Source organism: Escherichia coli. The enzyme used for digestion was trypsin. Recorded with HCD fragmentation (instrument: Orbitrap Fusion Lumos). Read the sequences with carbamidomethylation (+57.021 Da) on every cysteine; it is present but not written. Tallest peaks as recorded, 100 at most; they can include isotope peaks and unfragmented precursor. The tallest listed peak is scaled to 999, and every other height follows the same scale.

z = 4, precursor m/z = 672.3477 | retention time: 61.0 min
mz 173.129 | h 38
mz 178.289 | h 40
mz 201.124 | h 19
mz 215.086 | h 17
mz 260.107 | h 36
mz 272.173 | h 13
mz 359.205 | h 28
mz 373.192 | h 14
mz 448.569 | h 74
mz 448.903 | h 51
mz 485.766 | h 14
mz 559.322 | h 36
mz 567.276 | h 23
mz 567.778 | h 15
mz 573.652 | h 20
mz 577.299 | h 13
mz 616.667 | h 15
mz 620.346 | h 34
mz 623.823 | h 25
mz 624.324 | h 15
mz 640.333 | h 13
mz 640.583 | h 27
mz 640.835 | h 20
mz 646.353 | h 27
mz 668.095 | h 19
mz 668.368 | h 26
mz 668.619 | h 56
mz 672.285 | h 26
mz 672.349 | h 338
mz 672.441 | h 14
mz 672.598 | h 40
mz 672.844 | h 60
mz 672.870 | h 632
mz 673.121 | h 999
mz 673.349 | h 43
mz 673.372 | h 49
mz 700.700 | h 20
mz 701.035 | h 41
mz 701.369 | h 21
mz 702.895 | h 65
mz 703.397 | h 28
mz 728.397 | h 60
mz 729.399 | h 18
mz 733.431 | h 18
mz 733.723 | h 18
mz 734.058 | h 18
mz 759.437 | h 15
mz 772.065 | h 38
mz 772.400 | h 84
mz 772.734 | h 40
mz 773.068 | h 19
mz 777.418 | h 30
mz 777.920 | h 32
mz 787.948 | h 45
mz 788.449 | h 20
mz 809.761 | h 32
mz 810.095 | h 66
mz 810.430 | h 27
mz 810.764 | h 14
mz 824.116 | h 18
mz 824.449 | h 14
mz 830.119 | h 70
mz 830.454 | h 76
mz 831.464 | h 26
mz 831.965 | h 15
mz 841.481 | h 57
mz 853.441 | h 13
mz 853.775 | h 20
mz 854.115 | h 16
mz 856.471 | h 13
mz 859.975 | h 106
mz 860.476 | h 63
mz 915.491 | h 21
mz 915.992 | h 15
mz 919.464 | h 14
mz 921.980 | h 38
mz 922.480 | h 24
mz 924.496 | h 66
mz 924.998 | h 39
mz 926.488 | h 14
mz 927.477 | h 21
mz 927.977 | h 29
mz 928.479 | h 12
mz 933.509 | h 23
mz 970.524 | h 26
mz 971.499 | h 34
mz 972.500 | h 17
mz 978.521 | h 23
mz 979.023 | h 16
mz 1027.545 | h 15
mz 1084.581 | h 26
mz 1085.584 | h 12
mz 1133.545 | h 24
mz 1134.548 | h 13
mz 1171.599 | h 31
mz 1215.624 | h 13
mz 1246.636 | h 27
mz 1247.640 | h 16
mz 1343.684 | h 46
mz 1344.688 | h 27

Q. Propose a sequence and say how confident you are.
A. GAMLDVFNREPLPPESPLWQHPR
Est. probability: 0.99

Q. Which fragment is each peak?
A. b3 = 260.107 | y2 = 272.173 | b4 = 373.192 | y11³⁺ = 448.569 | y11³⁺ isotope = 448.903 | b10²⁺ = 567.276 | b10²⁺ isotope = 567.778 | y10²⁺ = 623.823 | y10²⁺ isotope = 624.324 | y21⁴⁺ = 640.333 | y21⁴⁺ isotope = 640.583 | y21⁴⁺ 2nd isotope = 640.835 | parent-NH3⁴⁺ = 668.095 | parent⁴⁺ = 672.349 | parent⁴⁺ isotope = 672.598 | parent⁴⁺ 2nd isotope = 672.844 | y17³⁺ = 700.700 | y17³⁺ isotope = 701.035 | y17³⁺ 2nd isotope = 701.369 | y18³⁺ = 733.723 | y18³⁺ isotope = 734.058 | y19³⁺ = 772.065 | y19³⁺ isotope = 772.400 | y19³⁺ 2nd isotope = 772.734 | y19³⁺ 3rd isotope = 773.068 | y13²⁺ = 777.418 | y13²⁺ isotope = 777.920 | y20³⁺ = 809.761 | y20³⁺ isotope = 810.095 | y20³⁺ 2nd isotope = 810.430 | y20³⁺ 3rd isotope = 810.764 | y21³⁺ = 853.441 | y21³⁺ isotope = 853.775 | y21³⁺ 2nd isotope = 854.115 | y7 = 933.509 | b10 = 1133.545 | b10 isotope = 1134.548 | y10 = 1246.636 | y10 isotope = 1247.640 | b12 = 1343.684 | b12 isotope = 1344.688